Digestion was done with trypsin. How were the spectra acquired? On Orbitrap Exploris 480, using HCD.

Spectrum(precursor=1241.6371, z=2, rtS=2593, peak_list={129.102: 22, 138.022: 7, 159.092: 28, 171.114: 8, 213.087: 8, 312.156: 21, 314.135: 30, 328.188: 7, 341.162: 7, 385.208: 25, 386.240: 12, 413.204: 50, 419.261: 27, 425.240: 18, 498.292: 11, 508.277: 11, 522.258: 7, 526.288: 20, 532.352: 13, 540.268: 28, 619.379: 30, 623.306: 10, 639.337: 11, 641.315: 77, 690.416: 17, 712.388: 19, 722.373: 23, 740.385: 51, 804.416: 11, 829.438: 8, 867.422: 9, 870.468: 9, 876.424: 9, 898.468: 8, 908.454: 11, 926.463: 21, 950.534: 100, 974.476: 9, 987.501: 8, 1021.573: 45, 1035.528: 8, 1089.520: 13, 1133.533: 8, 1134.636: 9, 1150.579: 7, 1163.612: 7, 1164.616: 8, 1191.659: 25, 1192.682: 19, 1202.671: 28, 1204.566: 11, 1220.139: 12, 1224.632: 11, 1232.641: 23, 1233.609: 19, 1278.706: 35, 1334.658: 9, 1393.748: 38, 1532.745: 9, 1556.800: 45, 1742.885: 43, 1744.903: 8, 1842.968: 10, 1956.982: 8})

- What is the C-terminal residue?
  That is lysine (K).

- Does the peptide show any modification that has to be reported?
  Negative.

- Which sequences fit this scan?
  #1 TPDVLDVWYDSGLAPYASIGSKK (0.99)

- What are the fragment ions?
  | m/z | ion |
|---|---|
| 129.102 | y1-18 |
| 159.092 | imm. W |
| 171.114 | a2 |
| 213.087 | int(PD) |
| 312.156 | int(PDV) |
| 314.135 | b3 |
| 328.188 | int(DVL) |
| 385.208 | a4 |
| 386.240 | int(IGSK) |
| 413.204 | b4 |
| 419.261 | y4 |
| 425.240 | int(PDVL) |
| 498.292 | a5 |
| 508.277 | b5-18 |
| 526.288 | b5 |
| 532.352 | y5 |
| 540.268 | int(PDVLD) |
| 619.379 | y6 |
| 623.306 | b6-18 |
| 639.337 | int(PDVLDV) |
| 641.315 | b6 |
| 690.416 | y7 |
| 712.388 | a7 |
| 722.373 | b7-18 |
| 740.385 | b7 |
| 898.468 | a8 |
| 908.454 | b8-18 |
| 926.463 | b8 |
| 950.534 | y9 |
| 1021.573 | y10 |
| 1035.528 | y19(2+) |
| 1089.520 | b9 |
| 1134.636 | y11 |
| 1191.659 | y12 |
| 1204.566 | b10 |
| 1232.641 | prec-18(2+) |
| 1278.706 | y13 |
| 1393.748 | y14 |
| 1532.745 | b14 |
| 1556.800 | y15 |
| 1742.885 | y16 |
| 1956.982 | y18 |

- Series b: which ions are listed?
  b3, b4, b5, b6, b7, b8, b9, b10 and b14.

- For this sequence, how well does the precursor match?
  Calculated m/z 1241.6287 implies an error of +6.8 ppm.

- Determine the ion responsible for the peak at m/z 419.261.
  m/z 419.261 = y4; the last 4 residues (GSKK), charge 1+.